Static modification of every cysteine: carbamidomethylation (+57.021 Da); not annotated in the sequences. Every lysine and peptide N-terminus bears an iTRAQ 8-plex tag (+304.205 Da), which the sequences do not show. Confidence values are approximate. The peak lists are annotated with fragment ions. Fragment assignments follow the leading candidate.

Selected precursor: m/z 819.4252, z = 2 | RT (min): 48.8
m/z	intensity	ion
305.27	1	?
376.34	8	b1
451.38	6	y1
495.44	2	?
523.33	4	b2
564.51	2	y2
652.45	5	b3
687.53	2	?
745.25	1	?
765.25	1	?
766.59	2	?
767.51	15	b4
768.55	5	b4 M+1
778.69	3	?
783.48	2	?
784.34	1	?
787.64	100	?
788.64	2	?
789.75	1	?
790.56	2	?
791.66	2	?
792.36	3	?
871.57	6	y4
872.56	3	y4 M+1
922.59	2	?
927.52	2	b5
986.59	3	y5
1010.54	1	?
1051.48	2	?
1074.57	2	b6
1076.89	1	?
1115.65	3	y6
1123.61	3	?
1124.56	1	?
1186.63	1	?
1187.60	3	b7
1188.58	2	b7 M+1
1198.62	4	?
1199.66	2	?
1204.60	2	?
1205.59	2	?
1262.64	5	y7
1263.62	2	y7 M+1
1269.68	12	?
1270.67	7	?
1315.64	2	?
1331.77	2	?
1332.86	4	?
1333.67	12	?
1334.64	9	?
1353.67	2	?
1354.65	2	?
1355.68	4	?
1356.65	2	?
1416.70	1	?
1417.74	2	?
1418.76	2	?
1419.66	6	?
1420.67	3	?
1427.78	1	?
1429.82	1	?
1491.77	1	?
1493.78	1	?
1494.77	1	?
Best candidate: AFEDCM[+15.9949]LK
Certainty: 99%
Modified residues: oxidation on M6
Molecular formula: C57[13C]14H116N16[15N]2O21S2
Monoisotopic mass: 1636.8414 Da
Precursor mass error: -3.4 ppm
Bonds covered: 7 of 7
Source protein: Ectonucleoside triphosphate diphosphohydrolase 3 (Entpd3, A0A0G2K5S7)
Location: 116-123
Precursor neutral mass: 1636.836 Da
Stretches of unproven order: none

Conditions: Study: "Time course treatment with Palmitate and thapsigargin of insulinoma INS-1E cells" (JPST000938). In terms of species, the sample is from Rattus rattus. Experimental condition: material: INS-1E insulinoma cells; strain: INS-1E. Cleavage enzyme: trypsin. Acquisition: CID on LTQ Orbitrap Velos. Fragment masses are of low resolution, good to about 0.5 m/z.